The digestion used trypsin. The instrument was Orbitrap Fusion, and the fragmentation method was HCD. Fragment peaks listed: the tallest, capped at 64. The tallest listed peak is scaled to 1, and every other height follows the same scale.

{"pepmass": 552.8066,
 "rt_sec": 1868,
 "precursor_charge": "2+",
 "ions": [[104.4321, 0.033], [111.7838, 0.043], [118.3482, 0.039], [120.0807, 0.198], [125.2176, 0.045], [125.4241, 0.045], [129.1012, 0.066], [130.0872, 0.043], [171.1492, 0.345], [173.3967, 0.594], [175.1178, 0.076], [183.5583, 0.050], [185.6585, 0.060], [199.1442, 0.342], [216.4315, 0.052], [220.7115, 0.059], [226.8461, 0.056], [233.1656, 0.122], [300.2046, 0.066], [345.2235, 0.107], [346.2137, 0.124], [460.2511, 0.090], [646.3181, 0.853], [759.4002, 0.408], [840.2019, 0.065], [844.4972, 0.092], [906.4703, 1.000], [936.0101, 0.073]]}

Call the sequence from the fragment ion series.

The 2+ precursor ion, m/z 552.8066, has neutral mass 1103.599 Da.

The y ladder begins at 19.018 (water plus a proton) and is read from the C-terminus:
y1 175.1178: +156.1000 = R
y3 345.2235: +170.1057 = tentatively A + V, or G + L/I, order unknown
y4 460.2511: +115.0276 = D
y 646.3181: +186.0670 = tentatively W, or A + D, or E + G, order unknown
y 759.4002: +113.0821 = L/I
y 906.4703: +147.0701 = F
The last y ion falls 198.14 short of MH+, which corresponds to a gap consistent with V + V

b ladder, read from the N-terminal end, beginning with a proton (1.007):
b2 199.1442: +198.1369 = a gap consistent with V + V
b3 346.2137: +147.0695 = F

Together the steps give [198.1369]FL[186.0670]D[170.1057]R, with each open stretch written as its mass. L = Leu or Ile.

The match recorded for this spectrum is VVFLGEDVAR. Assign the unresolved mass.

198.1369 Da is VV, whose residues add up to 198.137.
186.0670 Da is GE, whose residues add up to 186.064.
170.1057 Da is VA, whose residues add up to 170.106.
The peptide's calculated mass is 1103.598 Da.

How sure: 99%
Ion assignments: y1 175.1178, y3 345.2235, y4 460.2511, y6 646.3181, y7 759.4002, y8 906.4703, b2 199.1442, b3 346.2137, a2 171.1492, F immonium 120.0807